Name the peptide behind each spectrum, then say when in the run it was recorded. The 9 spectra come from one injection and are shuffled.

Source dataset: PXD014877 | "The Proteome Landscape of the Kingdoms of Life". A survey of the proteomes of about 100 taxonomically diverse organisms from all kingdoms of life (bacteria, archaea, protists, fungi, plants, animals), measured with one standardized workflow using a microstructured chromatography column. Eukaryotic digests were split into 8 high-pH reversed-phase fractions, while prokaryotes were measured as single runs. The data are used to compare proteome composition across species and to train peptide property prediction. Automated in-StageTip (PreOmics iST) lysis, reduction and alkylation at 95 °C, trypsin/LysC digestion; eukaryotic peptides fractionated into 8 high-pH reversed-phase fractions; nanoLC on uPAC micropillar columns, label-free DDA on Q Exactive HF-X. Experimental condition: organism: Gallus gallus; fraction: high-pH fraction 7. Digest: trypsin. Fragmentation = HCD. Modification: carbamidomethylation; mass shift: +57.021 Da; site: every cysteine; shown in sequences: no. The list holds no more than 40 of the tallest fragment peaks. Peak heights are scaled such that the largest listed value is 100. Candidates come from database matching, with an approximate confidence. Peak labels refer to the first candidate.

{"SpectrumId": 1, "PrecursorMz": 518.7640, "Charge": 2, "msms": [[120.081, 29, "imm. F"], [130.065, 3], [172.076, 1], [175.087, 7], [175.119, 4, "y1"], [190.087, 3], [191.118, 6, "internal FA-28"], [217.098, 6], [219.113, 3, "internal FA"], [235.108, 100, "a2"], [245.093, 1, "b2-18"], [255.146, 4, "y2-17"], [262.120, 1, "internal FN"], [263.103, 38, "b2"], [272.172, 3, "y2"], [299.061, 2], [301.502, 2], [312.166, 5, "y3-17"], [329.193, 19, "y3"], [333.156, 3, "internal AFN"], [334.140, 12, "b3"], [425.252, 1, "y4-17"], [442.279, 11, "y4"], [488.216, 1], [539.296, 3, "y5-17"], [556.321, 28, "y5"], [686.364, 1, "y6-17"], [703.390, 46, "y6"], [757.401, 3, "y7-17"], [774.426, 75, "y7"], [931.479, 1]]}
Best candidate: DFAFNLGPR, 0.99
RT (min): 128.7

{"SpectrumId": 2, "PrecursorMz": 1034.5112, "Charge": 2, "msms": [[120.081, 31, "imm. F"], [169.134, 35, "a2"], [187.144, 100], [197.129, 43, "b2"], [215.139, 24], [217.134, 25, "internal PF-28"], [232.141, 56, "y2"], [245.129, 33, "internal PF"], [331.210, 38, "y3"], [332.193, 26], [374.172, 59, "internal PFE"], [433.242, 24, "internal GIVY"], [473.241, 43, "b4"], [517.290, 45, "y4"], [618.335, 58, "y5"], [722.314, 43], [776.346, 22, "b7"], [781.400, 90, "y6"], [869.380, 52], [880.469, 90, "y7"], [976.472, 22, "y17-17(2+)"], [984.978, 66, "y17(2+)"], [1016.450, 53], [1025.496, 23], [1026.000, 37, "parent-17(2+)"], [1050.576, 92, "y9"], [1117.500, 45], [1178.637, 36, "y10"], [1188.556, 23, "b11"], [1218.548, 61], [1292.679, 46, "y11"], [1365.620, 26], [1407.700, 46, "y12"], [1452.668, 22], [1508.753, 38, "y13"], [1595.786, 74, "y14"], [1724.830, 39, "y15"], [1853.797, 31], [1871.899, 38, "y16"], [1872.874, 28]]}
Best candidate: VPFESTDNQGIVYTWVGR, 0.99
RT (min): 155.3

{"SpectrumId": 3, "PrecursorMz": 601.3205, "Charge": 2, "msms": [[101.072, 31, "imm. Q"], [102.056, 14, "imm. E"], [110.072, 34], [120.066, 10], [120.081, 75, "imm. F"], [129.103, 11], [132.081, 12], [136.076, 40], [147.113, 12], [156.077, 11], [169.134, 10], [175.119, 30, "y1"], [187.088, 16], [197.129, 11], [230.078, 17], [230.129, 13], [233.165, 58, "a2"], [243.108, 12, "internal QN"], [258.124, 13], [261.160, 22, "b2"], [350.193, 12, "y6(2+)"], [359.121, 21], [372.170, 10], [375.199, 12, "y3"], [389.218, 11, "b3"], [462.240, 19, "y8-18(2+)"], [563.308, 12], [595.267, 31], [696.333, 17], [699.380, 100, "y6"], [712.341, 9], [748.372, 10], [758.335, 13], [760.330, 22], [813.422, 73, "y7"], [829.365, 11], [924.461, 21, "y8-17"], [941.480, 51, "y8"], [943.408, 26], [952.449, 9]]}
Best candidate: FLQNPNLAER, 0.99
Further peaks fit a co-eluting peptide: AWNAYPYCR [z=2] - b2 258.124, b3 372.170, y4 595.267, y5 758.335, y6 829.365, y7 943.408
RT (min): 79.1

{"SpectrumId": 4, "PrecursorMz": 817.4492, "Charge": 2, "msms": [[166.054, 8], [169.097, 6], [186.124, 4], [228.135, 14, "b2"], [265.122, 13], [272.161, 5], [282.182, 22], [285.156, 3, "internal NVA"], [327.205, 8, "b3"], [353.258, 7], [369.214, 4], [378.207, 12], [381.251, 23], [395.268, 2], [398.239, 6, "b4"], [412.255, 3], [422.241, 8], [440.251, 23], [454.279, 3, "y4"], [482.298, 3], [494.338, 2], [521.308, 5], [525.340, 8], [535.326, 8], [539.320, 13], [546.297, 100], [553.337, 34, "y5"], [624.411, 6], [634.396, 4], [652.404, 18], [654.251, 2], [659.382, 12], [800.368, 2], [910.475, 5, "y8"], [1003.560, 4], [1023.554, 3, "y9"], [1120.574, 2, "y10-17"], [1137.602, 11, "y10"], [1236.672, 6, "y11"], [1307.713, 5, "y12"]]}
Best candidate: LNVAVNLNQDVGHLK, 0.90
RT (min): 117.2

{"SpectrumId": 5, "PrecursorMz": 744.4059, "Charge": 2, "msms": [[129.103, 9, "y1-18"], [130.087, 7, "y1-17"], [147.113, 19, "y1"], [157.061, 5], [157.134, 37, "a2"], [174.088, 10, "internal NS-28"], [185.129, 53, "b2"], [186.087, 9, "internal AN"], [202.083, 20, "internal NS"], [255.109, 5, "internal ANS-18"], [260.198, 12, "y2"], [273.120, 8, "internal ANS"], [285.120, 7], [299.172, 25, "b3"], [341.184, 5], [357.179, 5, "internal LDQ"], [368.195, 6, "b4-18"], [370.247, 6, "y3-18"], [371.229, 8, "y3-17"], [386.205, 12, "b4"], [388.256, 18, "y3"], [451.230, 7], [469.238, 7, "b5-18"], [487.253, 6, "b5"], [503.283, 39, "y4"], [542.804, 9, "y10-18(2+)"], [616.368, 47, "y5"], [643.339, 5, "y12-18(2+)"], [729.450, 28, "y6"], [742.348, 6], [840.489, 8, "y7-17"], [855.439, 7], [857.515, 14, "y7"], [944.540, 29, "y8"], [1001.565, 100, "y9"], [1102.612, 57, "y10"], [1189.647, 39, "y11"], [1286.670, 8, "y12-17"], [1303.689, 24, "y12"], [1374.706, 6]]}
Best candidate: LANSTGSQILDQLK, 0.99
RT (min): 117.5

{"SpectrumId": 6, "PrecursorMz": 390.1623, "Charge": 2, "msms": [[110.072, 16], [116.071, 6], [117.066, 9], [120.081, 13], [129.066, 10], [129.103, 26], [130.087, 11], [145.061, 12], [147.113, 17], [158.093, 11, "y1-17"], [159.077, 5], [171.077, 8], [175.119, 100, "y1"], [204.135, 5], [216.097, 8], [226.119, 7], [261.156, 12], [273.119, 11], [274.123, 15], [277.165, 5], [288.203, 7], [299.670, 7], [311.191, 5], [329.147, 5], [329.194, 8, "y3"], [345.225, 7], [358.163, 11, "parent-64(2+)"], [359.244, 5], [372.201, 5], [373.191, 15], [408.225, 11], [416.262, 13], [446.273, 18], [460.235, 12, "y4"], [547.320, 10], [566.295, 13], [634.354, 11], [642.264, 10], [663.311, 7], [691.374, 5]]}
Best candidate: M[Oxidation]GDMGPR, 0.95
RT (min): 23.7

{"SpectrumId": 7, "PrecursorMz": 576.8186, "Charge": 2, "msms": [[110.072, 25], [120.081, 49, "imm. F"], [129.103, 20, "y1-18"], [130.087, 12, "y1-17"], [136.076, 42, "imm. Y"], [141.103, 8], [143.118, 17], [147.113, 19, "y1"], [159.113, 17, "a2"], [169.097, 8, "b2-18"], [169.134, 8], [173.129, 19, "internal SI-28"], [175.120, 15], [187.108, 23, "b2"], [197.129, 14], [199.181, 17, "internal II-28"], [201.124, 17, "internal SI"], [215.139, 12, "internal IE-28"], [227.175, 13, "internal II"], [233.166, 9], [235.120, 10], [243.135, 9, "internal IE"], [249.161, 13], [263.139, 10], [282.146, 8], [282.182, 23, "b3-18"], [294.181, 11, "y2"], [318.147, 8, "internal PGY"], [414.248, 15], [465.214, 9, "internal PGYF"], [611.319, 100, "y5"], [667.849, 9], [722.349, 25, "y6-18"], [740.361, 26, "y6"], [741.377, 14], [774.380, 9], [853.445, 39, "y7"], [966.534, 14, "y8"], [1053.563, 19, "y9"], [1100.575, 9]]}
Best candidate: VSIIEPGYFK, 0.99
RT (min): 123.6

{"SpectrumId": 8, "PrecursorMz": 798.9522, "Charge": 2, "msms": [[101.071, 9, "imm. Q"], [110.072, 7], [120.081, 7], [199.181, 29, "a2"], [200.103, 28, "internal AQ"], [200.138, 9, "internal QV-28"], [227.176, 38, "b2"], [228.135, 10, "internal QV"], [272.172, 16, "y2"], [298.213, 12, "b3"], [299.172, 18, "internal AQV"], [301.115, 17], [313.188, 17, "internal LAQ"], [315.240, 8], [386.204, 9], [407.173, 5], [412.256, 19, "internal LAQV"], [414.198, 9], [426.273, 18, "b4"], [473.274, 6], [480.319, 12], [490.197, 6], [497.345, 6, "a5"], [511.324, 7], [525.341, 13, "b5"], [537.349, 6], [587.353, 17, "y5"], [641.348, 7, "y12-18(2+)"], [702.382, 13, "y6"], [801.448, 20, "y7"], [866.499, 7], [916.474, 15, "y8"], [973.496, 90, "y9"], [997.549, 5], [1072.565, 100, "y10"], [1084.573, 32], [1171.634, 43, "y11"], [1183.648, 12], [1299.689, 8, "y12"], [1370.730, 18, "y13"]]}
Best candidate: ILAQVVGDVDTTLPR, 0.99
RT (min): 143.9

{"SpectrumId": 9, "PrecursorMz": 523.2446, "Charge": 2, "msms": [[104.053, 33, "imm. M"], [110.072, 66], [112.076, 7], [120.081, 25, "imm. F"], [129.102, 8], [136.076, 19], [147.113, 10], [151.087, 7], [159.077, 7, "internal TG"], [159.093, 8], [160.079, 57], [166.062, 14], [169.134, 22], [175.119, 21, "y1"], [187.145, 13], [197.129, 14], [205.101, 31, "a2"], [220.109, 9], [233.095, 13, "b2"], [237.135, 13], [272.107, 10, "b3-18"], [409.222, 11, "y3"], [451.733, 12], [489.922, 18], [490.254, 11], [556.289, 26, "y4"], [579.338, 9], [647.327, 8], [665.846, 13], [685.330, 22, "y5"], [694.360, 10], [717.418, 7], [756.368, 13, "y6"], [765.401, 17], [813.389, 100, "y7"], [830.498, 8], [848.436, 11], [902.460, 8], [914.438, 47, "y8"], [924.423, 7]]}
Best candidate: MTGAEFFSR, 0.99
RT (min): 94.6